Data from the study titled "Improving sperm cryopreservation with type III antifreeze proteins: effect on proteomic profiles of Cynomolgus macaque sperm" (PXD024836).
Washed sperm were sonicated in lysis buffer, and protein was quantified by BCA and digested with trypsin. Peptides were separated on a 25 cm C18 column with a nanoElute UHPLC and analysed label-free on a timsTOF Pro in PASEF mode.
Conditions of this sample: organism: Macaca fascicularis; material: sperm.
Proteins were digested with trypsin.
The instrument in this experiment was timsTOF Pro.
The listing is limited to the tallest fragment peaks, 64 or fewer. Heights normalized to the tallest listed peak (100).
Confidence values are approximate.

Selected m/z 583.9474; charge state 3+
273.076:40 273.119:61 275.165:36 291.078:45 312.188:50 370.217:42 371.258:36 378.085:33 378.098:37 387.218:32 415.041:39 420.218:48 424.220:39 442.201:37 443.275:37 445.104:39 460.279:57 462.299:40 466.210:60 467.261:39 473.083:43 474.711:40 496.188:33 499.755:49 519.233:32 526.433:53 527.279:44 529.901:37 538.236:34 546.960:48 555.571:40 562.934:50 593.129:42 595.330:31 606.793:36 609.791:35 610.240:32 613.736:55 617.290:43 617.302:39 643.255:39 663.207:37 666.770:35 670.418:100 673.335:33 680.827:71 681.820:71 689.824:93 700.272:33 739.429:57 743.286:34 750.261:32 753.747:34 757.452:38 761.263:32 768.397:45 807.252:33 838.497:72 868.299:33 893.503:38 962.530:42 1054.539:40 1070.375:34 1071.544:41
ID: SQGVFC(cam)C(cam)GPSPLTAIR (90%)
Precursor mass error: -7.7 ppm
Explained intensity: 27%
Backbone bonds with an ion: 6 of 15
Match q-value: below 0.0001
Precursor neutral mass: 1748.820 Da
Stretches of unproven order: S1-G3, F5-C6, C7-P9, P11-L12, T13-R16
Labelled peaks: {"460.279": "y4", "670.418": "y6", "757.452": "y7", "1071.544": "y10", "689.824": "y12++", "273.119": "b3", "739.429": "y7-H2O", "370.217": "y7-H2O++", "893.503": "y9-H2O", "1054.539": "y10-NH3", "527.279": "y10-H2O++", "680.827": "y12-H2O++", "312.188": "internal PLT", "378.085": "internal C(cam)C(cam)G"}